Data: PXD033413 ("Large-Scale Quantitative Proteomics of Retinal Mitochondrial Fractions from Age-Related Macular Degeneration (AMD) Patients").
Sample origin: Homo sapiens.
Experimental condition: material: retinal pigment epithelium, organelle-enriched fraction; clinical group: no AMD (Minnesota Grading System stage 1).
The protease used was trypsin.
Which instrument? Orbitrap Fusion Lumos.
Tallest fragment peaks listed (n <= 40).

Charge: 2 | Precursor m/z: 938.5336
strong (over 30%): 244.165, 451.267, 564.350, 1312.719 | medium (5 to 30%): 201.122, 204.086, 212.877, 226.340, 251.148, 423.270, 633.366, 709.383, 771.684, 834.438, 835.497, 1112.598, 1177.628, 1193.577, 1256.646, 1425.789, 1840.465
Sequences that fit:
  SLIHLSLANNNLQTLPK [90%]
Modified residues: none; Monoisotopic mass: 1875.0578 Da; Mass error: -2.7 ppm; Share of listed intensity explained: 75%
Interpreted peaks: b2 at 201.12 | y2 at 244.17 | IH internal at 251.15 | a4 at 423.27 | b4 at 451.27 | b5 at 564.35 | b6-H2O at 633.37 | b8 at 835.50 | y10 at 1112.60 | b11 at 1177.63 | y12 at 1312.72 | y13 at 1425.79